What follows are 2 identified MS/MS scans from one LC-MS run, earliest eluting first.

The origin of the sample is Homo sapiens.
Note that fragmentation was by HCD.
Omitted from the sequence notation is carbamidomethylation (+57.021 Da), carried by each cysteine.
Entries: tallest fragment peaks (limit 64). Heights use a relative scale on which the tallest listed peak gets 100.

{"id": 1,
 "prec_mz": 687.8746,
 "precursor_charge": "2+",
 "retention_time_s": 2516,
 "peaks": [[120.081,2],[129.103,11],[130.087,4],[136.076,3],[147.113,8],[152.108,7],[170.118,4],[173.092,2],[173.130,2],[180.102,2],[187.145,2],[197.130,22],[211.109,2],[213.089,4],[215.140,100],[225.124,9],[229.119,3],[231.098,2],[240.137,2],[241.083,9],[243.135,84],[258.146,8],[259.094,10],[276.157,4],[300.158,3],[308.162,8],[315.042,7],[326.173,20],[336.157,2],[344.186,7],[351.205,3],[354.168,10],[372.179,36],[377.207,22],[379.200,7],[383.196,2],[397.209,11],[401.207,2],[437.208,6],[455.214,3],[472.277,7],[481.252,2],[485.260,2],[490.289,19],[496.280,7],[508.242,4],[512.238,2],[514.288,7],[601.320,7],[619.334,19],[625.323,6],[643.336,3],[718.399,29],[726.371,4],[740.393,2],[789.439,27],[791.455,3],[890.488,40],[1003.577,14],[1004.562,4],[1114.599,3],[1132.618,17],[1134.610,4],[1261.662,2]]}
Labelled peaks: 129.103 y(1)-H2O; 130.087 y(1)-NH3; 147.113 y(1); 173.092 int(TA); 211.109 int(VE-H2O); 213.089 int(TE-H2O); 215.140 a(2); 225.124 b(2)-H2O; 229.119 int(VE); 231.098 int(TE); 241.083 int(EE-H2O); 243.135 b(2); 258.146 y(2)-H2O; 259.094 int(EE); 276.157 y(2); 300.158 int(AVE); 344.186 a(3); 354.168 b(3)-H2O; 372.179 b(3); 377.207 y(3); 401.207 int(TAVE); 472.277 y(4)-H2O; 485.260 b(4); 490.289 y(4); 601.320 y(5)-H2O; 619.334 y(5); 718.399 y(6); 789.439 y(7); 890.488 y(8); 1003.577 y(9); 1114.599 y(10)-H2O; 1132.618 y(10); 1261.662 y(11)
Possible identities: {"LEELTAVELTEK": "99%"}
Chemical formula: C60H103N13O23
Explained intensity: 76%
Species: Homo sapiens

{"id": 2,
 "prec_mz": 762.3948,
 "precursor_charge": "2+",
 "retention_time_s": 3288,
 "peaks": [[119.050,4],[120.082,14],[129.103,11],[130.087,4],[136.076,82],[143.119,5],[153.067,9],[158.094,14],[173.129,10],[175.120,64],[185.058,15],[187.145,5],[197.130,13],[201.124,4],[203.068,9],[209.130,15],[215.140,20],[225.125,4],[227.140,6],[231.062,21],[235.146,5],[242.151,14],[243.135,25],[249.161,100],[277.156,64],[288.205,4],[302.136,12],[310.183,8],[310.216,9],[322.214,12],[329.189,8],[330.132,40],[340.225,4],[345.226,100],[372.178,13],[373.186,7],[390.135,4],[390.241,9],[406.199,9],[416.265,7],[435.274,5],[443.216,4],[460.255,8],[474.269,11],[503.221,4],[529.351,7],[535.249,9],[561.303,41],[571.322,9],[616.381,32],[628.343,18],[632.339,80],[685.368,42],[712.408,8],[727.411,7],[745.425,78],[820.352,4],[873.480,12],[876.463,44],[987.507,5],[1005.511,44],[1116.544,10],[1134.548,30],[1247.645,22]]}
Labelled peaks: 136.076 Y immonium; 158.094 y(1)-NH3; 175.120 y(1); 215.140 int(LE-CO); 225.125 int(LE-H2O); 243.135 int(LE); 249.161 a(2); 277.156 b(2); 345.226 y(3); 372.178 int(LEE); 390.135 int(EEM); 390.241 b(3); 406.199 int(YLE); 474.269 y(4); 503.221 int(LEEM); 561.303 y(5); 632.339 y(6); 727.411 y(7)-H2O; 745.425 y(7); 876.463 y(8); 1005.511 y(9); 1116.544 y(10)-H2O; 1134.548 y(10); 1247.645 y(11)
Possible identities: {"IYLEEMIASEVAR": "99%"}
Chemical formula: C67H110N16O22S
Explained intensity: 67%
Species: Homo sapiens